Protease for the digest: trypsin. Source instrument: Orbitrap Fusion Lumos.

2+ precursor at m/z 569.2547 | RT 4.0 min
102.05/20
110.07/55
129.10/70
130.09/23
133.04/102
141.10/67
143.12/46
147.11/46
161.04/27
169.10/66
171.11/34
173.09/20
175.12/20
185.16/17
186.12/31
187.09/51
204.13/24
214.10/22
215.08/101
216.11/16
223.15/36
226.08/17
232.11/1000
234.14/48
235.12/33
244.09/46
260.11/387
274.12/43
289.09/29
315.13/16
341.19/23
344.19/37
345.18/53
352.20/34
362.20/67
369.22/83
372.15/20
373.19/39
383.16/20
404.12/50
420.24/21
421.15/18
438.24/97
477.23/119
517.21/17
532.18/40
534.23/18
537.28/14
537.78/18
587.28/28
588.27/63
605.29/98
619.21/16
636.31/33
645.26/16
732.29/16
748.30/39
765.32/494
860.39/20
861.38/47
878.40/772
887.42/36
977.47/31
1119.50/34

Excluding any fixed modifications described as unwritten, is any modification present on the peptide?
Yes. Mods: carbamidomethylation on C1 and carbamidomethylation on C4.

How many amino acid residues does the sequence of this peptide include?
9 residues long.

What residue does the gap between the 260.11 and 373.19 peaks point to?
The distance between the peaks is 113.08, which fits the residue mass of leucine or isoleucine (L/I), 113.08.

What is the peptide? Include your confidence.
C[Carbamidomethyl]VIC[Carbamidomethyl]QDQSK
Estimated confidence: firm

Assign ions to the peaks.
129.10 -> y_1-H2O | 130.09 -> y_1-NH3 | 133.04 -> a_1 | 147.11 -> y_1 | 232.11 -> a_2 | 234.14 -> y_2 | 244.09 -> int. QD | 260.11 -> b_2 | 274.12 -> int. IC[Carbamidomethyl] | 289.09 -> int. C[Carbamidomethyl]Q | 344.19 -> y_3-H2O | 345.18 -> y_3-NH3 | 362.20 -> y_3 | 372.15 -> int. QDQ | 373.19 -> b_3 | 383.16 -> y_6++ | 404.12 -> int. C[Carbamidomethyl]QD | 477.23 -> y_4 | 517.21 -> int. IC[Carbamidomethyl]QD | 532.18 -> int. C[Carbamidomethyl]QDQ | 587.28 -> y_5-H2O | 588.27 -> y_5-NH3 | 605.29 -> y_5 | 748.30 -> y_6-NH3 | 765.32 -> y_6 | 860.39 -> y_7-H2O | 861.38 -> y_7-NH3 | 878.40 -> y_7 | 977.47 -> y_8